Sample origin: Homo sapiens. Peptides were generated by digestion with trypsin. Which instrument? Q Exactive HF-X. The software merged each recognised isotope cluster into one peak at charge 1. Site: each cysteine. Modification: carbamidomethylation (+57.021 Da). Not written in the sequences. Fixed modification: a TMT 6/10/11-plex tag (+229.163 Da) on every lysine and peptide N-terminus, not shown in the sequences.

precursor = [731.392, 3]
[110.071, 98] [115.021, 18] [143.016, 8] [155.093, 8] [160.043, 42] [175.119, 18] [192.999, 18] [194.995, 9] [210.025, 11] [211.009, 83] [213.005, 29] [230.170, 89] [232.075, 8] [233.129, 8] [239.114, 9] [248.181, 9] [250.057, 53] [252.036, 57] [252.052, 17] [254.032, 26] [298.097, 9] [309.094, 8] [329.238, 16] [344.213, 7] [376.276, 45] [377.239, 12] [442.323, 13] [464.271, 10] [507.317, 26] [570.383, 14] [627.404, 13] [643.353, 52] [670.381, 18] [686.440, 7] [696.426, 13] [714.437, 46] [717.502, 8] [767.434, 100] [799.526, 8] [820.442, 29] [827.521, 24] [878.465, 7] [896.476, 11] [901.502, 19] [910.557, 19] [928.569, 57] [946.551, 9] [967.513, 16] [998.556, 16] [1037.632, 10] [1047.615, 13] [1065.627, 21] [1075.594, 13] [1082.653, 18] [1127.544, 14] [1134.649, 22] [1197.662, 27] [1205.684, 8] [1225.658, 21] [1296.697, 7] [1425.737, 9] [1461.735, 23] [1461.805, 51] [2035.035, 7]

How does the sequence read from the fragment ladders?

In neutral form, the 3+ precursor at m/z 731.392 has a mass of 2191.154 Da.

y series, reading in from the C-terminus, initial value water plus a proton (19.018):
y1 376.276: +357.258 = K(+229.16)
y2 507.317: +131.041 = M
y3 670.381: +163.064 = Y
y4 767.434: +97.053 = P
y5 896.476: +129.042 = E
y6 967.513: +71.037 = A
y7 1127.544: +160.031 = C(+57.02)
The last y ion falls 1064.62 short of MH+, which corresponds to residues left unassigned

Starting from a proton (1.007), the b series reads from the N-terminus:
b1 329.238: +328.231 = V with the terminal +229.16
b2 442.323: +113.085 = L/I
b3 570.383: +128.060 = Q
b4 627.404: +57.021 = G
b5 714.437: +87.033 = S
b6 827.521: +113.084 = L/I
b7 928.569: +101.048 = T
b8 1065.627: +137.058 = H
b9 1225.658: +160.031 = C(+57.02)
b10 1296.697: +71.039 = A
b11 1425.737: +129.040 = E

With a calculated mass of 2191.154 Da, VLQGSITHCAEPYMK is the matched peptide. The masses do not tell L from I, so that choice is not read from the ladders.

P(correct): 99%
Peak annotations: 767.43 y(4), 110.07 imm H, 230.17 tag ion, 928.57 b(7), 714.44 b(5), 376.28 y(1), 1197.66 a(9), 507.32 y(2), 827.52 b(6), 1065.63 b(8), 1225.66 b(9), 910.56 b(7)-H2O, 670.38 y(3), 967.51 y(6), 329.24 b(1), 570.38 b(3), 1127.54 y(7), 442.32 b(2), 1047.62 b(8)-H2O, 627.40 b(4), 696.43 b(5)-H2O, 896.48 y(5), 1037.63 a(8), 239.11 internal TH, 298.10 internal HC, 1425.74 b(11), 799.53 a(6), 232.08 internal CA, 686.44 a(5), 878.47 y(5)-H2O, 1296.70 b(10)